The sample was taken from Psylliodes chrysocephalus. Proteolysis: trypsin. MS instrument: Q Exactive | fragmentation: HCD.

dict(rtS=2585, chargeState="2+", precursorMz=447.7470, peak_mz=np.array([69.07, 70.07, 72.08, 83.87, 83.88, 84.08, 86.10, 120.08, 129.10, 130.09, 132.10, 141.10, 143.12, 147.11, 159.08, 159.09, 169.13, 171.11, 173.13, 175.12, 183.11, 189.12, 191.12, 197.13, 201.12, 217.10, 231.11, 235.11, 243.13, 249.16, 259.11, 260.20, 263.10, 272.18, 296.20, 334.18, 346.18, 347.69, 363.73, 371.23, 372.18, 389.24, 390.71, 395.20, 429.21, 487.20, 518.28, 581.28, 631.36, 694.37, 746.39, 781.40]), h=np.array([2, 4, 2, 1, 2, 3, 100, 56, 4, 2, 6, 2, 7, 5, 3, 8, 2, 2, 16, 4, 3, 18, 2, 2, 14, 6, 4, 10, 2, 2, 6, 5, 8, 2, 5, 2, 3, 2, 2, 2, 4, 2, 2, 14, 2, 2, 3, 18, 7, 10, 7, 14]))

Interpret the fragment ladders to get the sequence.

Neutral mass 893.479 Da (precursor m/z 447.7470, 2+).

y series, C-terminal end first, starting from the mass of water plus a proton (19.018):
y1 175.12: +156.10 = R
y3 395.20: +220.08 = tentatively G + Y, order unknown
y4 581.28: +186.08 = W
y5 694.37: +113.09 = L/I
y6 781.40: +87.03 = S
End of the y ladder to MH+: 113.09 = L/I

Result: LSLW<220.08>R, incomplete where a mass is shown. Each L may be isoleucine.

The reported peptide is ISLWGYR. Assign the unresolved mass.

GY weighs 220.085, for the gap of 220.08.
Its calculated mass is 893.476 Da, and the precursor gives 893.479.

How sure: 99%
Explained peaks:
m/z 86.10: imm L/I
m/z 159.09: imm W
m/z 173.13: a2+
m/z 175.12: y1+
m/z 183.11: b2-H2O+
m/z 201.12: b2+
m/z 296.20: b3-H2O+
m/z 347.69: y5++
m/z 395.20: y3+
m/z 581.28: y4+
m/z 694.37: y5+
m/z 781.40: y6+